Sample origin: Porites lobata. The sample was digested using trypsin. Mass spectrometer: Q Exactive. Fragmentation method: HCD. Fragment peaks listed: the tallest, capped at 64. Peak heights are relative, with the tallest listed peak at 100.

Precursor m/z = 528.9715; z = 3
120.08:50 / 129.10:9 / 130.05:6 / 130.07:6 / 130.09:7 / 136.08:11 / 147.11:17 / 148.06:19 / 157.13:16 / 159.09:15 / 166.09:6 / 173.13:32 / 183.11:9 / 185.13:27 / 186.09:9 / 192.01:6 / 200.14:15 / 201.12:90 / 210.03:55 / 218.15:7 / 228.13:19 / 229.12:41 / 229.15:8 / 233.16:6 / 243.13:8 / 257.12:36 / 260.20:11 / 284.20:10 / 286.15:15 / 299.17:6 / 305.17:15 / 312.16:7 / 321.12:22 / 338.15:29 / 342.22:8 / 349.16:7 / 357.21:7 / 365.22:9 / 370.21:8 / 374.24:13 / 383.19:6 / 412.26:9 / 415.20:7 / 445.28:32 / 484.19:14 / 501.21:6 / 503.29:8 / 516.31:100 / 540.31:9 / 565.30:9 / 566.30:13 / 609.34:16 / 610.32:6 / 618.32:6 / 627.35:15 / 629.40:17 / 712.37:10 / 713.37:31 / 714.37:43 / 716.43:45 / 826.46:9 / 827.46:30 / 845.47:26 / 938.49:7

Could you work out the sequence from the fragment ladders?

The precursor ion (m/z 528.9715, charge 3+) has a neutral mass of 1583.893 Da.

y series, C-terminal residue first, counted from water plus a proton (19.018):
y1 147.11: +128.09 = K
y2 260.20: +113.09 = L/I
y3 374.24: +114.04 = N
y4 445.28: +71.04 = A
y5 516.31: +71.03 = A
y6 629.40: +113.09 = L/I
y7 716.43: +87.03 = S
y8 845.47: +129.04 = E
Delta mass, final y ion to intact peptide (MH+): 739.43 = a gap that this step does not resolve

b ladder (N-terminus first), start = proton (1.007):
b2 185.13: +184.12 = possibly A + L/I
b3 284.20: +99.07 = V
b4 412.26: +128.06 = Q
b5 540.31: +128.05 = Q
b6 627.35: +87.04 = S

Given the precursor mass, the b ion at 627.35 and the y ion at 845.47 break bonds that are 113.09 apart: L/I

What the steps support is (184.12 Da)VQQSLESLAANLK; they leave the rest open. L = Leu or Ile.

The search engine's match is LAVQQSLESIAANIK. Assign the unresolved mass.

LA accounts for the 184.12 gap (calc. 184.121).
The whole peptide comes to 1583.888 Da, against 1583.893 measured.

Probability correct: 0.99
Ion assignments:
m/z 516.31: y5+
m/z 716.43: y7+
m/z 257.12: int AAN
m/z 445.28: y4+
m/z 827.46: y8-H2O+
m/z 185.13: b2+
m/z 845.47: y8+
m/z 629.40: y6+
m/z 147.11: y1+
m/z 157.13: a2+
m/z 609.34: b6-H2O+
m/z 627.35: b6+
m/z 374.24: y3+
m/z 260.20: y2+
m/z 284.20: b3+
m/z 412.26: b4+
m/z 129.10: y1-H2O+
m/z 540.31: b5+
m/z 370.21: int IAAN
m/z 938.49: b9-H2O+
m/z 130.09: y1-NH3+
m/z 357.21: y3-NH3+
m/z 610.32: b6-NH3+
m/z 299.17: int AVQ